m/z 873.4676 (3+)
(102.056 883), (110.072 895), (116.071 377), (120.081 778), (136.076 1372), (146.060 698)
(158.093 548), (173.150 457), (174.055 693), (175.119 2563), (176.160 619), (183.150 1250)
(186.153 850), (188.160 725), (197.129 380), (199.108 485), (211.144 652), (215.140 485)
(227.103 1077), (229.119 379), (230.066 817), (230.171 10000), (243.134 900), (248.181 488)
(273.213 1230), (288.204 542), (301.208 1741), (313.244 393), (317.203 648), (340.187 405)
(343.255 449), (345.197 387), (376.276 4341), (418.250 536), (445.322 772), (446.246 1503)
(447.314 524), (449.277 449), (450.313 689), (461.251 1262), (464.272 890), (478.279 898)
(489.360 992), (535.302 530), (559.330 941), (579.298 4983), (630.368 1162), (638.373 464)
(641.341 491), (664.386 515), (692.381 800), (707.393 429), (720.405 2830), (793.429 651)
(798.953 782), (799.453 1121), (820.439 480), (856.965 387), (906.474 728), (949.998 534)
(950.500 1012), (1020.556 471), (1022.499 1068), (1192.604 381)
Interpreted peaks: 175.119 (y1); 288.204 (y2); 478.279 (y3); 720.405 (y5); 906.474 (y7); 798.953 (y11 2+); 1020.556 (y15 2+); 301.208 (b1); 464.272 (b2); 579.298 (b3); 692.381 (b4); 820.439 (b5); 1022.499 (b7); 1192.604 (b9); 856.965 (b11 2+); 949.998 (b13 2+); 158.093 (y1-NH3); 461.251 (y3-NH3); 273.213 (a1); 664.386 (a4); 707.393 (int YK[+229.1629]AD); 102.056 (E immonium); 136.076 (Y immonium); 230.171 (tag ion); 799.453 (y11 2+ isotope); 950.500 (b13 2+ isotope)
Potential peptides:
* [+229.1629]-AYDLQSDAVYK[+229.1629]ADLEW[+3.9949]LR | 0.90
Modified residues: a TMT 6/10/11-plex tag on the N-terminus, a TMT 6/10/11-plex tag on K11 and oxidation to kynurenine on W16; Calculated monoisotopic mass: 2617.3794 Da; Mass error: +0.6 ppm; Taxon: Mus musculus; Measured neutral mass: 2617.381 Da; Residues the ladder does not order: S6-D7, A8-V9, Y10-K11, A12-D13, L14-E15

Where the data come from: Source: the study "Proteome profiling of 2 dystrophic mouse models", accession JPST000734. This one is from Mus musculus. Sample details: strain: C57BL/6 background; material: tibialis anterior muscle; health: mixed: healthy and Duchenne muscular dystrophy models; time: 16 weeks of age; multiplexed genotypes: wild type, mdx, mdx52 (3 mice each); fraction: IEF fraction 28. The protein sample was treated with trypsin for digestion. Acquisition: HCD on Q Exactive.